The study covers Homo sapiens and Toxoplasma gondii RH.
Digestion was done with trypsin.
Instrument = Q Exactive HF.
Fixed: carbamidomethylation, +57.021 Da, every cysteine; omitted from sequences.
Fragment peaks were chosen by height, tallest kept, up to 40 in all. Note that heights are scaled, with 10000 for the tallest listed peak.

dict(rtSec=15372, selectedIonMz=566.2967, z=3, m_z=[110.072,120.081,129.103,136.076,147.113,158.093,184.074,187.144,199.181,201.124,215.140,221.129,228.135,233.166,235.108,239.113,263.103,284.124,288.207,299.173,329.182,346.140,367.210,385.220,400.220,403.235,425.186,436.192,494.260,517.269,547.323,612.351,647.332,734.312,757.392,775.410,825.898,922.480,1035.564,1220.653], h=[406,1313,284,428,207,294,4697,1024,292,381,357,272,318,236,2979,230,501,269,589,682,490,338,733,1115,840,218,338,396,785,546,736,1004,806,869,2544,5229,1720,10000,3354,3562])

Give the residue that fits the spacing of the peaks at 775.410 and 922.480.
The residue mass of phenylalanine (F) is 147.068, which matches the gap of 147.070.

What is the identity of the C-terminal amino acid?
K (lysine).

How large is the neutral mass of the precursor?
Neutral mass = 3 × (m/z − 1.00728) = 1695.868 Da.

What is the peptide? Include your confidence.
DFTLNALFYNLHTK, secure, 99%

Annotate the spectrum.
110.072 -> imm H; 120.081 -> imm F; 129.103 -> y1-H2O; 136.076 -> imm Y; 147.113 -> y1; 187.144 -> int(TL-CO); 215.140 -> int(TL); 228.135 -> int(LN); 235.108 -> a2; 239.113 -> int(HT); 263.103 -> b2; 299.173 -> int(LNA); 329.182 -> int(TLN); 346.140 -> b3-H2O; 367.210 -> y3-H2O; 385.220 -> y3; 400.220 -> int(TLNA); 425.186 -> int(FYN); 612.351 -> y5; 757.392 -> b7-H2O; 775.410 -> b7; 922.480 -> b8; 1035.564 -> y8; 1220.653 -> y10

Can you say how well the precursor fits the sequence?
The theoretical m/z is 566.2946, which gives an error of +3.7 ppm.

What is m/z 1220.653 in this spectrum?
The identity of the m/z 1220.653 peak is y10: the last 10 residues (NALFYNLHTK), charge 1+.

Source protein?
tRNA nucleotidyltransferase/poly(A) polymerase family protein (TGVEG_315810, A0A125YP62, Toxoplasma gondii), residues 529 to 542 (not unique: other genes encoding it, 1).